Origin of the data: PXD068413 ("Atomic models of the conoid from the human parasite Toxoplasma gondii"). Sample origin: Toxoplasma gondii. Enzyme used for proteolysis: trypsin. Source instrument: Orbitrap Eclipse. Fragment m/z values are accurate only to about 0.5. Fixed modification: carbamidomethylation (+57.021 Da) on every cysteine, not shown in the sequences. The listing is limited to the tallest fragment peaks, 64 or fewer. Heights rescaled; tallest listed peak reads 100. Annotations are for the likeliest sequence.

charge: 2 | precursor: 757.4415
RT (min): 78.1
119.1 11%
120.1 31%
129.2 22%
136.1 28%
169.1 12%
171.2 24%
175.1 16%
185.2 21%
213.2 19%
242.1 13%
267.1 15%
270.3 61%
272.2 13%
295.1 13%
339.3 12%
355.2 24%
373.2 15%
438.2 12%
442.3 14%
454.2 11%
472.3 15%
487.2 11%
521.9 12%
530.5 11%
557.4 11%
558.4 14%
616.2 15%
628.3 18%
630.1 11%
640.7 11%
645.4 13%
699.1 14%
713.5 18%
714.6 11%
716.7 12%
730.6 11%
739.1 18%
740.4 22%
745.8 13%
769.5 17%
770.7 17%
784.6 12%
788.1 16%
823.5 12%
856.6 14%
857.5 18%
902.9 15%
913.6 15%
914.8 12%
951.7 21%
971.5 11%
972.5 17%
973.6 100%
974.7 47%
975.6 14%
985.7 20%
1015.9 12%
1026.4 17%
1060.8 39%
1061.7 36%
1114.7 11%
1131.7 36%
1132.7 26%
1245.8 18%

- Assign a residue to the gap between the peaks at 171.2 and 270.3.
  A gap of 99.1 fits valine (V), residue mass 99.1.

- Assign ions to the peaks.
  175.1 y1; 373.2 y3; 713.5 y6; 973.6 y8; 1060.8 y9; 1131.7 y10; 171.2 b2; 270.3 b3; 454.2 b5; 1114.7 y10-NH3; 355.2 y3-H2O or a4; 136.1 immonium Y; 974.7 y8 isotope; 1132.7 y10 isotope

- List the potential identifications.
  1) AVVLASPYLNLPTR, 99%

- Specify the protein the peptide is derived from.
  CDP-diacylglycerol--glycerol-3-phosphate 3-phosphatidyltransferase (TGME49_246530, S8G043), residues 661 to 674.

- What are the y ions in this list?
  y1, y3, y6, y8, y9 and y10.